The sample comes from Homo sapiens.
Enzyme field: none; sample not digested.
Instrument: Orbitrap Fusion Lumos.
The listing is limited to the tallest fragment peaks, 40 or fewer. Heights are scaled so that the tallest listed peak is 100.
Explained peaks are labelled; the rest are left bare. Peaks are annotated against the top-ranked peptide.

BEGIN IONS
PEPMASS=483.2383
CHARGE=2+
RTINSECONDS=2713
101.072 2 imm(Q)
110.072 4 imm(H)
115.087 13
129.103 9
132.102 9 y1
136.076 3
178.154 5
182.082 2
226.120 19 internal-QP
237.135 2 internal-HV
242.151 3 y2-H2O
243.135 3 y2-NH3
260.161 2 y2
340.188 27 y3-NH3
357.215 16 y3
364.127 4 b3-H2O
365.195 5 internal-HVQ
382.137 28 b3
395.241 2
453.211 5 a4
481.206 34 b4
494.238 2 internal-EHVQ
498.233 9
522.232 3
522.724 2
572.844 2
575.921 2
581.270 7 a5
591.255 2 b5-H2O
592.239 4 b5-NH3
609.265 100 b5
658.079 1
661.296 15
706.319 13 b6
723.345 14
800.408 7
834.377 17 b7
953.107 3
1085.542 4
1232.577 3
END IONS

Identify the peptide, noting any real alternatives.
DEHVQPQL
Estimated confidence: near certain, 98%
Next best: none

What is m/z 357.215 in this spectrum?
The peak at m/z 357.215 is assigned to y3, which represents the last 3 residues (PQL), charge 1+.

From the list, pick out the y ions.
y1, y2 and y3.